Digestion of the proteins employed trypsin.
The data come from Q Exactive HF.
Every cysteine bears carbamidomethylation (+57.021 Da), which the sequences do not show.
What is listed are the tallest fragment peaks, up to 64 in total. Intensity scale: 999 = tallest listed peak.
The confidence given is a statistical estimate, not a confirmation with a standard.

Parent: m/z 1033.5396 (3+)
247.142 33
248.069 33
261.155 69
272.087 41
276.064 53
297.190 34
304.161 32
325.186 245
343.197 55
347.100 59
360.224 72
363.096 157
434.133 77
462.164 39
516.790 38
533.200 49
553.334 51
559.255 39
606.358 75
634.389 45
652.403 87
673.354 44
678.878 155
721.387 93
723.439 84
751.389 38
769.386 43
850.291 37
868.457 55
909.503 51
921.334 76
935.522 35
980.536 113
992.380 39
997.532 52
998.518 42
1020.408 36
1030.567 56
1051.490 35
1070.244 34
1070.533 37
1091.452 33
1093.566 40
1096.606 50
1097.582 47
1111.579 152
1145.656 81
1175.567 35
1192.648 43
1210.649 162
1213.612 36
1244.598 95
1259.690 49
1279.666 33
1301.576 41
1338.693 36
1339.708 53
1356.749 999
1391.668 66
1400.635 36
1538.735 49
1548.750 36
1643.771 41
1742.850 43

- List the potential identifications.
  IGATPIVAGEAMVSCDAVPNLPTIDFVVGGK (confidence 0.99)

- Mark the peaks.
  1356.749 = y13, 325.186 = b4-H2O, 1210.649 = b13, 363.096 = internal-SCD, 678.878 = y13 2+, 1111.579 = b12, 980.536 = b11, 721.387 = y7, 652.403 = b7, 723.439 = b8, 1145.656 = y11, 434.133 = internal-SCDA, 606.358 = y6, 360.224 = y4, 261.155 = y3, 347.100 = internal-CDA, 343.197 = b4, 276.064 = internal-CD, 909.503 = b10, 553.334 = b6, 1259.690 = y12, 634.389 = b7-H2O, 673.354 = internal-PTIDFV, 1192.648 = b13-H2O, 1742.850 = b18, 1643.771 = b17, 1093.566 = b12-H2O, 462.164 = internal-VSCD, 516.790 = y10 2+, 935.522 = y9, 1279.666 = b14-H2O, 248.069 = internal-SC, 247.142 = internal-FV